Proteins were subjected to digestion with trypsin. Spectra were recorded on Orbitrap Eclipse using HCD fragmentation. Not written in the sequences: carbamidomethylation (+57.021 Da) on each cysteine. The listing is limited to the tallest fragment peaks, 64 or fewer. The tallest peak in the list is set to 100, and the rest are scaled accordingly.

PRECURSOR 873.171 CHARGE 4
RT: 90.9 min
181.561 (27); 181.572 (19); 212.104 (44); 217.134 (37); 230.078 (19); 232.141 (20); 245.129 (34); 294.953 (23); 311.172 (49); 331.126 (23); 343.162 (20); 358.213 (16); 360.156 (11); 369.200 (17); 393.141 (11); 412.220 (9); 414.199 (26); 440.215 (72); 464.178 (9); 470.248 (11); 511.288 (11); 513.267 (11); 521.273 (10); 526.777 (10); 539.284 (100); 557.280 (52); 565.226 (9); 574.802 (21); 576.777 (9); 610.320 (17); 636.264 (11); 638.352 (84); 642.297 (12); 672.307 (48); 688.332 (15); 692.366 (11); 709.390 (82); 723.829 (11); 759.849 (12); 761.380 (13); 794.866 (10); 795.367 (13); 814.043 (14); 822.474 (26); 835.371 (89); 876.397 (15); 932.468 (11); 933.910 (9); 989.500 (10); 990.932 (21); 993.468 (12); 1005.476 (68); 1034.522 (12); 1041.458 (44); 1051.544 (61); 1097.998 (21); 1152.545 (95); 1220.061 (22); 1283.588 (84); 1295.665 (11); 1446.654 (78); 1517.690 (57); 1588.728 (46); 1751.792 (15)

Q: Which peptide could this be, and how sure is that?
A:
  PNVEVVALNDPFITNDYAAYMFK[+42.0106]YDSTHGR	firm, 99%

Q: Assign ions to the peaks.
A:
212.104 b2
217.134 internal PF-CO
230.078 internal ND
232.141 y2
245.129 internal PF
311.172 b3
331.126 internal TND
343.162 internal NVE
358.213 internal PFI
360.156 internal DPF
369.200 y3
393.141 internal NDY
412.220 a4
414.199 internal ALND
440.215 b4
464.178 internal NDYA
470.248 y4
511.288 a5
521.273 b5-H2O
539.284 b5
557.280 y5
576.777 y9²⁺
638.352 b6
642.297 y10²⁺
672.307 y6
688.332 internal PFITND
692.366 b7-NH3
709.390 b7
723.829 y11²⁺
794.866 y13²⁺
795.367 y13²⁺ 13C
822.474 b8
835.371 y7
876.397 y14²⁺
933.910 y15²⁺
990.932 y16²⁺
1005.476 y8
1034.522 b10-NH3
1041.458 y17²⁺
1051.544 b10
1097.998 y18²⁺
1152.545 y9
1220.061 y20²⁺
1283.588 y10
1295.665 b12
1446.654 y11
1517.690 y12
1588.728 y13
1751.792 y14

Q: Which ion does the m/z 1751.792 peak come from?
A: m/z 1751.792 is labelled y14, which refers to the last 14 residues (YAAYMFKYDSTHGR), charge 1+.